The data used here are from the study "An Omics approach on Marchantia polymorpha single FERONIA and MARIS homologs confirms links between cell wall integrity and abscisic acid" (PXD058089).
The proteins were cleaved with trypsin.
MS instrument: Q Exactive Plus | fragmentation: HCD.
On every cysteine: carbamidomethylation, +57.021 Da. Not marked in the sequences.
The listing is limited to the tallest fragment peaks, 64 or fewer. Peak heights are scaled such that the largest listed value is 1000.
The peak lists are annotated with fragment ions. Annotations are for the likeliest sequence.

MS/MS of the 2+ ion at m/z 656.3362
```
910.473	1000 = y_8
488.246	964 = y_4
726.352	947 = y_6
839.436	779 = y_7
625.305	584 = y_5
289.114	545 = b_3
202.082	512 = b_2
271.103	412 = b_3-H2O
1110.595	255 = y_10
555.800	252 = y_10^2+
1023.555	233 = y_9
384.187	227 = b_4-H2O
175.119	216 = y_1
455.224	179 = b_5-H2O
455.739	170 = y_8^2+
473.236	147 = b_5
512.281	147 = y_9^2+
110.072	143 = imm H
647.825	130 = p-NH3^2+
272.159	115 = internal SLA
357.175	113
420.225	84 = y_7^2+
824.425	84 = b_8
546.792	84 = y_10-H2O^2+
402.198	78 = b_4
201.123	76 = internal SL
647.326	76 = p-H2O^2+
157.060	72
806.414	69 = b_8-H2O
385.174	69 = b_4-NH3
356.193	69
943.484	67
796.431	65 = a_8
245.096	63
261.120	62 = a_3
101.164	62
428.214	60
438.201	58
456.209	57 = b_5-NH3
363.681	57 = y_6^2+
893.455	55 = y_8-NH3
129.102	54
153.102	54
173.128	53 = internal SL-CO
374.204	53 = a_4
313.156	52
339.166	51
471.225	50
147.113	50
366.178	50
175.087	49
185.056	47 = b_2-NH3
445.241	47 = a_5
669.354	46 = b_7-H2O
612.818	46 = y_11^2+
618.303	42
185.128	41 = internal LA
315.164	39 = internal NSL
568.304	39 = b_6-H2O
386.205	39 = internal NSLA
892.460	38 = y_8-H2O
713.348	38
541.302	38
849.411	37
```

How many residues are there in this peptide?
It contains 12 residues.

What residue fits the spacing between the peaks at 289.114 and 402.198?
For a gap of 113.084, the match is leucine or isoleucine (L/I), with residue mass 113.084.

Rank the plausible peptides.
SNSLALTHPSER
Certainty: 99%

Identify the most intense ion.
The peak at m/z 910.473 is assigned to y_8, which represents the last 8 residues (ALTHPSER), charge 1+.

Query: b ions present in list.
b2, b3, b4, b5 and b8.